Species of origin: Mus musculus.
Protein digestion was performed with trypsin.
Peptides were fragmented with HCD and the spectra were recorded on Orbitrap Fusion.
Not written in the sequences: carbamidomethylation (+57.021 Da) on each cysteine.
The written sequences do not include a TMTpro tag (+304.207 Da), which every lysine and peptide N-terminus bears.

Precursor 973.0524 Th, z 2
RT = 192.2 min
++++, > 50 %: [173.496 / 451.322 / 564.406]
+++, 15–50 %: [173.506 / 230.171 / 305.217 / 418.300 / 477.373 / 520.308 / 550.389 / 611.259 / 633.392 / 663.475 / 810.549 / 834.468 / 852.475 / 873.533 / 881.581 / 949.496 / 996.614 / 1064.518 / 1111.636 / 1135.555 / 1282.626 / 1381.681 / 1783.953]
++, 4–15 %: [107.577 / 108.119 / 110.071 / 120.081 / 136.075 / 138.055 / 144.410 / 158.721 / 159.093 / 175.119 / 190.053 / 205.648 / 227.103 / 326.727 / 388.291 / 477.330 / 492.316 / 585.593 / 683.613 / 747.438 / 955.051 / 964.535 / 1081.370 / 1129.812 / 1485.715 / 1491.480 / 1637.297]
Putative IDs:
* SGALNSN[+0.9840]DAFVLK [almost certain, 99%]
Modified residues: deamidation on N7 | Error: +4.6 ppm | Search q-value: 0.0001 | Species: Mus musculus | Neutral mass: 1944.090 Da
Fragment ions:
451.322	y1
564.406	y2
663.475	y3
810.549	y4
881.581	y5
996.614	y6
1111.636	y7
520.308	b3
633.392	b4
747.438	b5
834.468	b6
949.496	b7
1064.518	b8
1135.555	b9
1282.626	b10
492.316	a3
964.535	prec-NH3²⁺
120.081	Imm-F
305.217	tag ion